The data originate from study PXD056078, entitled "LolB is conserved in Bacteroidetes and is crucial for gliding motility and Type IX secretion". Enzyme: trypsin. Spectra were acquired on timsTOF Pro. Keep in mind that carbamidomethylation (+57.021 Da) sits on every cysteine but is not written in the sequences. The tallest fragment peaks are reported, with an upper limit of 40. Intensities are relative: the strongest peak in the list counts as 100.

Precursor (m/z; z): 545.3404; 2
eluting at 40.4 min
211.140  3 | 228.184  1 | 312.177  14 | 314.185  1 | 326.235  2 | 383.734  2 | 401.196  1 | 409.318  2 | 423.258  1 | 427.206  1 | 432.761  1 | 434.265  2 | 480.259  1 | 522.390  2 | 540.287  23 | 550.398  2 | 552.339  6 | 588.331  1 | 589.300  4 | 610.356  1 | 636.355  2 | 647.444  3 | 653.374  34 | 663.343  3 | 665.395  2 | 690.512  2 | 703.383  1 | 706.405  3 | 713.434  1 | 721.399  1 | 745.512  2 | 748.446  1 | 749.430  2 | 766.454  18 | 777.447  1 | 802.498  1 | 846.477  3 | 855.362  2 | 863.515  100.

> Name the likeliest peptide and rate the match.
LLPLLLDHR 99%

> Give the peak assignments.
863.515 [y7]; 653.374 [y5]; 540.287 [y4]; 766.454 [y6]; 312.177 [y2]; 552.339 [int. PLLLD]; 846.477 [y7-NH3]; 749.430 [y6-NH3]; 636.355 [y5-NH3]; 550.398 [b5]; 383.734 [y6++]; 423.258 [y7-H2O++]; 427.206 [y3]; 748.446 [y6-H2O]

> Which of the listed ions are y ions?
y2, y3, y4, y5, y6 and y7.